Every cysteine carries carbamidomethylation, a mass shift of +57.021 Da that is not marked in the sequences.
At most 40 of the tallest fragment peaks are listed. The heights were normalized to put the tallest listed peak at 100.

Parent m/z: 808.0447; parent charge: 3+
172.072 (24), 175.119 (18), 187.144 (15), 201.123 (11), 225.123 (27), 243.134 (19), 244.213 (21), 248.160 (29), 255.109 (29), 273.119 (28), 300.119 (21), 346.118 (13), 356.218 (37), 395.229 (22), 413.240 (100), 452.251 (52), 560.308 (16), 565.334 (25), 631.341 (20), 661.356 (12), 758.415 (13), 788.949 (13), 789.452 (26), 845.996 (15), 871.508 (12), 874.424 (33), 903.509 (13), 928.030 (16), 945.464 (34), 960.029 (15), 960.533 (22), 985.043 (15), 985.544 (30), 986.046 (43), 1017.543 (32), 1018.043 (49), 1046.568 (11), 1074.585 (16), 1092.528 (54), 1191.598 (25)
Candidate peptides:
- ANCIDSTAPSDVVFANEVDELR - 0.90
Precursor error: +0.2 ppm
Explained intensity: 19%
Backbone bonds with an ion: 7 of 21
Protein: rRNA 2'-O-methyltransferase fibrillarin (EHI_118840, C4LYN2)
Location: 253-274
Order not shown by the fragments: A1-C3, I4-V12, N16-E17, V18-L21
Matched peaks:
1092.528 y9
945.464 y8
874.424 y7
1191.598 y10
631.341 y5
175.119 y1
346.118 b3

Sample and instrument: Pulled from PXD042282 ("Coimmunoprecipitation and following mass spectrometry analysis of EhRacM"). This sample is of Entamoeba histolytica HM-1:IMSS origin. Experimental condition: strain: HM-1:IMSS; material: trophozoites; genotype: HA-EhRacM overexpression; treatment: DSP crosslinking; medium: BIS medium; extract: anti-HA co-immunoprecipitation eluate. The proteins underwent trypsin digestion. Instrument = Orbitrap Fusion Lumos.